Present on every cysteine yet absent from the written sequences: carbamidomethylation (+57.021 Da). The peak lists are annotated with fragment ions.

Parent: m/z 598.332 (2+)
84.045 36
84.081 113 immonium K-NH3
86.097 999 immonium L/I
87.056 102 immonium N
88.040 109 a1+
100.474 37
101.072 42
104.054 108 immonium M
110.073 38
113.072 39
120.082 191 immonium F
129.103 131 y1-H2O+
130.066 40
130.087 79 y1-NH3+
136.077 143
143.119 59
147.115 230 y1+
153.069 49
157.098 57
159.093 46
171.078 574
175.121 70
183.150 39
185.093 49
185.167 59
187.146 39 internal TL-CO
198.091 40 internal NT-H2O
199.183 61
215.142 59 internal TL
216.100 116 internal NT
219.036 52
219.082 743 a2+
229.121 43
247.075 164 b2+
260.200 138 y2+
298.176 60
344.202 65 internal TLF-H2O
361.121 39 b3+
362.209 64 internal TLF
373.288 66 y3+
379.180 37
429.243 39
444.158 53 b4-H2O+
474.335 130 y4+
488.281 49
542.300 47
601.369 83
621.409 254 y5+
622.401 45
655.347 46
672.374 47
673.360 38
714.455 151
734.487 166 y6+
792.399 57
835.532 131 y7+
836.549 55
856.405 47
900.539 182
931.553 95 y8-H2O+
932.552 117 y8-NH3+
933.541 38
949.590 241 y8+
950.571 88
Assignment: DMNTLFTLLK (prob. 99%)
PTMs: none
Monoisotopic mass: 1194.6318 Da
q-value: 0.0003
Protein match: Iron-sulfur clusters transporter ABCB7, mitochondrial (ABCB7, O75027)
Residues: 440-449
Species: Homo sapiens
Precursor neutral mass: 1194.649 Da
Order not fixed by the main ion series: D1-M2

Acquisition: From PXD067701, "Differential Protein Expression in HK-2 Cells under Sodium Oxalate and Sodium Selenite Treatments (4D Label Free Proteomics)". Biological source: Homo sapiens. The proteins had been digested by trypsin. Fragment spectra were generated by HCD and measured on Q Exactive.